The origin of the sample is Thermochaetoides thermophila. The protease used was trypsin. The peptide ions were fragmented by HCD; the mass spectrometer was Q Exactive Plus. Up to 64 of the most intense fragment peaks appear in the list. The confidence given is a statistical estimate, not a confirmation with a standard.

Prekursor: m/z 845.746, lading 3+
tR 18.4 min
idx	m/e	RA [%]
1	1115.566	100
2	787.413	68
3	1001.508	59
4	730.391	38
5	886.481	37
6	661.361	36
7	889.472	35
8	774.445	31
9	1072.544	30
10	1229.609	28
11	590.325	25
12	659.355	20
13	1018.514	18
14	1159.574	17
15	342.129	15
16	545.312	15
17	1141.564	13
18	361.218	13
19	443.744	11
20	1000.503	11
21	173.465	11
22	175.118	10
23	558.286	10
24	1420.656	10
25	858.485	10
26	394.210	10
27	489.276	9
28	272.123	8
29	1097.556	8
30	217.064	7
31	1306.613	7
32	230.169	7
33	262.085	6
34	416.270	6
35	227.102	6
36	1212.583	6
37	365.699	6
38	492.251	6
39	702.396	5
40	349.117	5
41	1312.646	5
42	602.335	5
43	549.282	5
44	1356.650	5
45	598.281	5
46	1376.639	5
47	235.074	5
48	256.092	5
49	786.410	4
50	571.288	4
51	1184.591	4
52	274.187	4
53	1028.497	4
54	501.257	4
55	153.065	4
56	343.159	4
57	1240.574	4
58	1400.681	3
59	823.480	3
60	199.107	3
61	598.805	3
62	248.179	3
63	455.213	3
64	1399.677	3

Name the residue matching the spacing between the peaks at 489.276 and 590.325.
The observed gap, 101.049, agrees with the residue mass of threonine (T), 101.048.

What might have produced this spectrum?
(tmt)-SVEGGAGVDASM(ox)NPEDLATQSVR
Reliability: very strong
Could also be: -

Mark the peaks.
- y10, 1115.566
- b7, 787.413
- b9, 1001.508
- b6, 730.391
- b8, 886.481
- y6, 661.361
- y8, 889.472
- y7, 774.445
- b10, 1072.544
- y11, 1229.609
- y5, 590.325
- b5, 659.355
- y9, 1018.514
- b11, 1159.574
- internal PED, 342.129
- b3, 545.312
- b11-H2O, 1141.564
- y3, 361.218
- y9-H2O, 1000.503
- y1, 175.118
- y10²⁺, 558.286
- b13, 1420.656
- a8, 858.485
- y4, 489.276
- internal GVD, 272.123
- y10-H2O, 1097.556
- internal SM(ox)-H2O, 217.064
- b12, 1306.613
- intact tag, 230.169
- internal M(ox)N, 262.085
- b2, 416.270
- internal PE, 227.102
- y11-NH3, 1212.583
- a6, 702.396
- internal SM(ox)N, 349.117
- y12-CH4SO, 1312.646
- b4, 602.335
- y10-H2O²⁺, 549.282
- b13-CH4SO, 1356.650
- y12, 1376.639
- internal SM(ox), 235.074
- y2, 274.187
- internal VEGG, 343.159
- y13-CH4SO+i, 1400.681
- internal PE-CO, 199.107
- internal PEDL, 455.213
- y13-CH4SO, 1399.677

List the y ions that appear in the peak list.
y1, y2, y3, y4, y5, y6, y7, y8, y9, y10, y11 and y12.

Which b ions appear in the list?
b2, b3, b4, b5, b6, b7, b8, b9, b10, b11, b12 and b13.

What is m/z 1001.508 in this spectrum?
m/z 1001.508: b9, the first 9 residues (SVEGGAGVD), charge 1+.

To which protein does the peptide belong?
Septin-type G domain-containing protein (CTHT_0011000, G0S0R8, Chaetomium thermophilum), residues 294 to 316.